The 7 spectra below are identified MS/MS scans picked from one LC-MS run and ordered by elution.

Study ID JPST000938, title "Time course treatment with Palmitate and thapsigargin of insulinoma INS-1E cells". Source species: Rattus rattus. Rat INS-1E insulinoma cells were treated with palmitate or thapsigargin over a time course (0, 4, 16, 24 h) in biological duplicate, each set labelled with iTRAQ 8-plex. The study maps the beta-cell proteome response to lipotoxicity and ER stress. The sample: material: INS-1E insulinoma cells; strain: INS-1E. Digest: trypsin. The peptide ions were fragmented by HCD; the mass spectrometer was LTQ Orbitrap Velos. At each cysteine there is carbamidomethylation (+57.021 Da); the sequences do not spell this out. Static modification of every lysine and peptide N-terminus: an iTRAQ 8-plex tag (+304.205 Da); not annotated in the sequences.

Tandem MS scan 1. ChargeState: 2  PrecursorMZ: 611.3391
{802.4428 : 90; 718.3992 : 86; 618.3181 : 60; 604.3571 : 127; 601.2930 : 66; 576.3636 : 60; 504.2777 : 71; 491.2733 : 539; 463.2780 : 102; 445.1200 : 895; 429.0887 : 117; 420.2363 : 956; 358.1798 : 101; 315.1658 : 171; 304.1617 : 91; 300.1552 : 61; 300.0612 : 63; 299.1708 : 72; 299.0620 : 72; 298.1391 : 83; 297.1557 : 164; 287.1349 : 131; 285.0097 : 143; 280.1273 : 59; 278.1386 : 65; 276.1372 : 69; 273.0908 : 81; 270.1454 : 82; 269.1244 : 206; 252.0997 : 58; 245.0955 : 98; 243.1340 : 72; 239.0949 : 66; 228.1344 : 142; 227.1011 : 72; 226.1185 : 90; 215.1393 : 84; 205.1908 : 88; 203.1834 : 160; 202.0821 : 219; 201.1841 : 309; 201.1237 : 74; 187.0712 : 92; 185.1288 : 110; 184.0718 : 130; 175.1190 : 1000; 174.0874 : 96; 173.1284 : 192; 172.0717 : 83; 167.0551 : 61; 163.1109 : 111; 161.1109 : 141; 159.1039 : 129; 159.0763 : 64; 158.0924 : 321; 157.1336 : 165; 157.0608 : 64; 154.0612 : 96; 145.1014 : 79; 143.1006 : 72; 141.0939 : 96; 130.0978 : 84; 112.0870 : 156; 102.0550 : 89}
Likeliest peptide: DAINSLER - 99%
Explained intensity: 44%
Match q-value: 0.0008
Peak annotations: 175.1190 -> y1, 304.1617 -> y2, 504.2777 -> y4, 618.3181 -> y5, 802.4428 -> y7, 420.2363 -> b1, 491.2733 -> b2, 604.3571 -> b3, 718.3992 -> b4, 158.0924 -> y1-NH3, 287.1349 -> y2-NH3, 601.2930 -> y5-NH3, 463.2780 -> a2, 576.3636 -> a3, 297.1557 -> int INS-H2O, 299.1708 -> int AIN, 315.1658 -> int INS, 102.0550 -> immonium E, 112.0870 -> immonium R-NH3

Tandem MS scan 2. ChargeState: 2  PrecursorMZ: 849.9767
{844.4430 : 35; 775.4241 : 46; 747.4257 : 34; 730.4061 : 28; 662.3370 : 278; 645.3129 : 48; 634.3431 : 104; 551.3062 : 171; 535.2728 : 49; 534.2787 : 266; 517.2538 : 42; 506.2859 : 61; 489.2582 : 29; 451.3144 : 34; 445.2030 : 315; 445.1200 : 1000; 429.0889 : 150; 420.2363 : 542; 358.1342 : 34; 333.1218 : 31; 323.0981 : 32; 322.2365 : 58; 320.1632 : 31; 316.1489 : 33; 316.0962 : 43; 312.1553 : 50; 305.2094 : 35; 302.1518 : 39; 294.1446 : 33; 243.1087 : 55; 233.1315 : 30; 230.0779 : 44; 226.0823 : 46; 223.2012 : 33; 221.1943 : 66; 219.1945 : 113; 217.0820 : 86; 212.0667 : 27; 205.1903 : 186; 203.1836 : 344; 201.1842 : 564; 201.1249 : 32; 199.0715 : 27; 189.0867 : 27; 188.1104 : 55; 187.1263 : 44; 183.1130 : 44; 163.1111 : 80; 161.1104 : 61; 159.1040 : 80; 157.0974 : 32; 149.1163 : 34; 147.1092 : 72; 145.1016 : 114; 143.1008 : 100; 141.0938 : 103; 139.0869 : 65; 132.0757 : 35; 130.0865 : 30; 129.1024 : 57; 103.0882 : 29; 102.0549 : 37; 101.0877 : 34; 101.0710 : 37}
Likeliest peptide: DNQLSEVASK - 99%
Explained intensity: 26%
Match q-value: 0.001
Peak annotations: 451.3144 -> y1, 420.2363 -> b1, 534.2787 -> b2, 662.3370 -> b3, 775.4241 -> b4, 517.2538 -> b2-NH3, 645.3129 -> b3-NH3, 844.4430 -> b5-H2O, 506.2859 -> a2, 634.3431 -> a3, 747.4257 -> a4, 316.1489 -> int SEV, 101.0710 -> immonium Q, 102.0549 -> immonium E, 305.2094 -> whole tag, 535.2728 -> b2 iso1

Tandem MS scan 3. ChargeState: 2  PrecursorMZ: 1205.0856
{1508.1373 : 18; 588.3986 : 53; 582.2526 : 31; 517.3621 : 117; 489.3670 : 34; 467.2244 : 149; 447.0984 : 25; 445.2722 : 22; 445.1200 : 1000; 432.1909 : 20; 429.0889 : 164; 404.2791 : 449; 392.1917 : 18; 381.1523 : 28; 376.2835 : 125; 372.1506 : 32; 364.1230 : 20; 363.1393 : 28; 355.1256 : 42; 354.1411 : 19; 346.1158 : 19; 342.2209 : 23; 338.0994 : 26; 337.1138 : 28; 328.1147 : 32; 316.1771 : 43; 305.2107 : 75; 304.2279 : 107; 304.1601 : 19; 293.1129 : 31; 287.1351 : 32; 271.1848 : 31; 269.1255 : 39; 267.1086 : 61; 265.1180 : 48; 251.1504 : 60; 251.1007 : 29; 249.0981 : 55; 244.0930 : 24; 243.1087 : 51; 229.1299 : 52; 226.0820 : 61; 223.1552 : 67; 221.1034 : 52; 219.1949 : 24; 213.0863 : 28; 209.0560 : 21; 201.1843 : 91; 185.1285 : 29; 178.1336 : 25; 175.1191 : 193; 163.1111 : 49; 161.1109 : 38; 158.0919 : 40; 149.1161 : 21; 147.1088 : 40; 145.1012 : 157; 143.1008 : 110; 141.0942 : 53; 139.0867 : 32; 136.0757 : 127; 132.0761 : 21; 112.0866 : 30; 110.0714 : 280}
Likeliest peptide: VLAVNQENEHLM(ox)EDYER - 90%
Explained intensity: 38%
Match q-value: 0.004
Peak annotations: 175.1191 -> y1, 304.1601 -> y2, 467.2244 -> y3, 582.2526 -> y4, 404.2791 -> b1, 517.3621 -> b2, 588.3986 -> b3, 158.0919 -> y1-NH3, 287.1351 -> y2-NH3, 376.2835 -> a1, 489.3670 -> a2, 354.1411 -> int NQE-H2O, 363.1393 -> int NEH-H2O, 372.1506 -> int NQE, 381.1523 -> int NEH, 110.0714 -> immonium H, 112.0866 -> immonium R-NH3, 136.0757 -> immonium Y, 305.2107 -> whole tag

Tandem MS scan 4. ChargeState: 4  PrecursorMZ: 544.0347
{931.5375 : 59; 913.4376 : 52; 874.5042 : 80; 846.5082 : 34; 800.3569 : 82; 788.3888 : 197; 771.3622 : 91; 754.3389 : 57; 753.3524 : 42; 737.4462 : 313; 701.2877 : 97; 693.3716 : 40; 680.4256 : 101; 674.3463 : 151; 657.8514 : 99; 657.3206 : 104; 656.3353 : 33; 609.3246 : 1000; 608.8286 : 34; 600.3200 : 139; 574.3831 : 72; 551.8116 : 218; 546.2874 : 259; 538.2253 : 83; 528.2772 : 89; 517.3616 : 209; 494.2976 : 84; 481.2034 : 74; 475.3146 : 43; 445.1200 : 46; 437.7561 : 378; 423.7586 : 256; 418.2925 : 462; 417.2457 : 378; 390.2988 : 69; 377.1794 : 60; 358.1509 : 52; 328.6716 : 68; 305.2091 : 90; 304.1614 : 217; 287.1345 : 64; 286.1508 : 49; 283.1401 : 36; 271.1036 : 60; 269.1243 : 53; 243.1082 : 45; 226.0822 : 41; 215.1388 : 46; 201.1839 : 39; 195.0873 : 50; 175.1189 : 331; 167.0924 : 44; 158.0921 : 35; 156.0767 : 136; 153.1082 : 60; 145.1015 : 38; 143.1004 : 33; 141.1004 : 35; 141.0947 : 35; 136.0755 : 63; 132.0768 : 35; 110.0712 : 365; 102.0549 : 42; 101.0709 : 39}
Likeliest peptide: IVYGHLDDPANQEIER - 99%
Explained intensity: 80%
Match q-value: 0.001
Peak annotations: 175.1189 -> y1, 304.1614 -> y2, 417.2457 -> y3, 546.2874 -> y4, 674.3463 -> y5, 788.3888 -> y6, 418.2925 -> b1, 517.3616 -> b2, 680.4256 -> b3, 737.4462 -> b4, 874.5042 -> b5, 437.7561 -> b5++, 494.2976 -> b6++, 551.8116 -> b7++, 609.3246 -> b8++, 657.8514 -> b9++, 693.3716 -> b10++, 158.0921 -> y1-NH3, 286.1508 -> y2-H2O, 287.1345 -> y2-NH3, 528.2772 -> y4-H2O, 656.3353 -> y5-H2O, 657.3206 -> y5-NH3, 328.6716 -> y5-H2O++, 771.3622 -> y6-NH3, 600.3200 -> b8-H2O++, 390.2988 -> a1, 846.5082 -> a5, 167.0924 -> int GH-CO, 195.0873 -> int GH, 243.1082 -> int NQ, 283.1401 -> int PAN, 358.1509 -> int YGH, 481.2034 -> int HLDD, 101.0709 -> immonium Q, 102.0549 -> immonium E, 110.0712 -> immonium H, 136.0755 -> immonium Y, 305.2091 -> whole tag

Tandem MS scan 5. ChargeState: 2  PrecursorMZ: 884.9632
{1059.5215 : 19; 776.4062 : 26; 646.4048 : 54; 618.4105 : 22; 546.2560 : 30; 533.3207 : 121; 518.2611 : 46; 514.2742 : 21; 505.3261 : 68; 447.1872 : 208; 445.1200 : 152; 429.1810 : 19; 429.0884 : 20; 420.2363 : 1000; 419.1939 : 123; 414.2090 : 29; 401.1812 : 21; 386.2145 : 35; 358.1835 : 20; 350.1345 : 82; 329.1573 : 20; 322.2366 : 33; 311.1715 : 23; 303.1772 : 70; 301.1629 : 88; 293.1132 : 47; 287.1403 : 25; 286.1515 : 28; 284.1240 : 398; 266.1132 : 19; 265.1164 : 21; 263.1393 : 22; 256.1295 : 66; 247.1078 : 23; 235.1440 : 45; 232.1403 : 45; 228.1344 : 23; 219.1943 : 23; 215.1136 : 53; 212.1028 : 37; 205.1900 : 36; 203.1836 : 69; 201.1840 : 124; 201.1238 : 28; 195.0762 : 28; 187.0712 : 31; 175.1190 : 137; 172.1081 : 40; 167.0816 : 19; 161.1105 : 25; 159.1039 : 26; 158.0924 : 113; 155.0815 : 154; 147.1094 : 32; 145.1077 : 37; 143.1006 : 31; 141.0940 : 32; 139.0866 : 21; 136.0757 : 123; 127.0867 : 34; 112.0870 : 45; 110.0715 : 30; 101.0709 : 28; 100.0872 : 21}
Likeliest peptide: DLLPGEYVQM(ox)AGR - 98%
Explained intensity: 70%
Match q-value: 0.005
Peak annotations: 175.1190 -> y1, 232.1403 -> y2, 303.1772 -> y3, 420.2363 -> b1, 533.3207 -> b2, 646.4048 -> b3, 158.0924 -> y1-NH3, 215.1136 -> y2-NH3, 286.1515 -> y3-NH3, 386.2145 -> y4-CH4SO, 514.2742 -> y5-CH4SO, 776.4062 -> y7-CH4SO, 1059.5215 -> y10-CH4SO, 505.3261 -> a2, 618.4105 -> a3, 127.0867 -> int PG-CO, 155.0815 -> int PG, 187.0712 -> int GE, 228.1344 -> int VQ, 235.1440 -> int YV-CO, 263.1393 -> int YV, 265.1164 -> int EY-CO, 266.1132 -> int PGE-H2O, 284.1240 -> int PGE, 293.1132 -> int EY, 350.1345 -> int GEY, 447.1872 -> int PGEY, 546.2560 -> int PGEYV, 101.0709 -> immonium Q, 112.0870 -> immonium R-NH3, 136.0757 -> immonium Y

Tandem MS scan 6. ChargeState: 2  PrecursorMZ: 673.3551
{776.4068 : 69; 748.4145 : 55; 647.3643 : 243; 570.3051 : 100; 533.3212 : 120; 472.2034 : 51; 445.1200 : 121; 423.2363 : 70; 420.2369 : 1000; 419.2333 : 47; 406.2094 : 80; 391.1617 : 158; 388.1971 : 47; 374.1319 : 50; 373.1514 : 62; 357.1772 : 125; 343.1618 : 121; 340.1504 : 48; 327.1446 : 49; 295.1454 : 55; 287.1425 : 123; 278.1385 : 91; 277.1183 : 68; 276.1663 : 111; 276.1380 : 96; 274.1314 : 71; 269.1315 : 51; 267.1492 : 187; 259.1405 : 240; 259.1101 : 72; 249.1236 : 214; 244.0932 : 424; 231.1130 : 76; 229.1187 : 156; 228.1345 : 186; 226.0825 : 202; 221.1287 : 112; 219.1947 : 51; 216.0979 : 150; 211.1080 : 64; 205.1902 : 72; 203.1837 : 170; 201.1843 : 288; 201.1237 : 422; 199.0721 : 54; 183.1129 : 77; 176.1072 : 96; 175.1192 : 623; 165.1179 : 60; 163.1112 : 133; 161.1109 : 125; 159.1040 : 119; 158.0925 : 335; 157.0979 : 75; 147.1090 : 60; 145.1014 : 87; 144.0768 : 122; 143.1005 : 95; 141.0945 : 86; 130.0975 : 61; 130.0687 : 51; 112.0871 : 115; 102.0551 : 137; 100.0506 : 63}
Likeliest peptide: DINEFFTR - 99%
Explained intensity: 41%
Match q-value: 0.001
Peak annotations: 175.1192 -> y1, 276.1663 -> y2, 423.2363 -> y3, 570.3051 -> y4, 420.2369 -> b1, 533.3212 -> b2, 647.3643 -> b3, 776.4068 -> b4, 158.0925 -> y1-NH3, 259.1405 -> y2-NH3, 406.2094 -> y3-NH3, 748.4145 -> a4, 357.1772 -> int INE, 373.1514 -> int NEF-H2O, 391.1617 -> int NEF, 102.0551 -> immonium E, 112.0871 -> immonium R-NH3

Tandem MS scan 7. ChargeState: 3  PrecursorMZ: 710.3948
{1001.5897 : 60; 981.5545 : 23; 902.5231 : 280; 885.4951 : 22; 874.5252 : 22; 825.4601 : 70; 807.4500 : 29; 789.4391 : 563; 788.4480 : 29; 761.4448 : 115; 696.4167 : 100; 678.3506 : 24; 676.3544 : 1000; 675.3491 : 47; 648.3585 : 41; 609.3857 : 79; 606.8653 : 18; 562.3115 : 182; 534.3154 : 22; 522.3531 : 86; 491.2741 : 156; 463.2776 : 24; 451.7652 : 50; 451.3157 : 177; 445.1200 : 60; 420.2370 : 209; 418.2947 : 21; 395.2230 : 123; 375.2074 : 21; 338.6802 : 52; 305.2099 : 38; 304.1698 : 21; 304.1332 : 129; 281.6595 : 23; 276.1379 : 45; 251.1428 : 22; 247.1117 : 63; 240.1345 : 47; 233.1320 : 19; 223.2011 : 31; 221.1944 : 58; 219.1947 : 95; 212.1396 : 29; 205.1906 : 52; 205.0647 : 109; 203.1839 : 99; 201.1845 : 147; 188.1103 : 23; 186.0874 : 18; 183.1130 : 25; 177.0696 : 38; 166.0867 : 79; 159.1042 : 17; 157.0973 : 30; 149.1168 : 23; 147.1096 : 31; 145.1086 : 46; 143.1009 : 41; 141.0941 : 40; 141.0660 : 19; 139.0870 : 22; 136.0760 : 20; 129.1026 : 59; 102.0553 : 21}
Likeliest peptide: DAANILVM(ox)GVESSAK - 99%
Explained intensity: 71%
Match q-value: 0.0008
Peak annotations: 451.3157 -> y1, 522.3531 -> y2, 609.3857 -> y3, 696.4167 -> y4, 825.4601 -> y5, 981.5545 -> y7, 420.2370 -> b1, 491.2741 -> b2, 562.3115 -> b3, 676.3544 -> b4, 789.4391 -> b5, 902.5231 -> b6, 1001.5897 -> b7, 807.4500 -> y5-H2O, 885.4951 -> b6-NH3, 463.2776 -> a2, 534.3154 -> a3, 648.3585 -> a4, 761.4448 -> a5, 874.5252 -> a6, 129.1026 -> int GV-CO, 157.0973 -> int GV, 177.0696 -> int M(ox)G-CO, 186.0874 -> int AN, 205.0647 -> int M(ox)G, 247.1117 -> int VM(ox), 304.1332 -> int VM(ox)G, 102.0553 -> immonium E, 305.2099 -> whole tag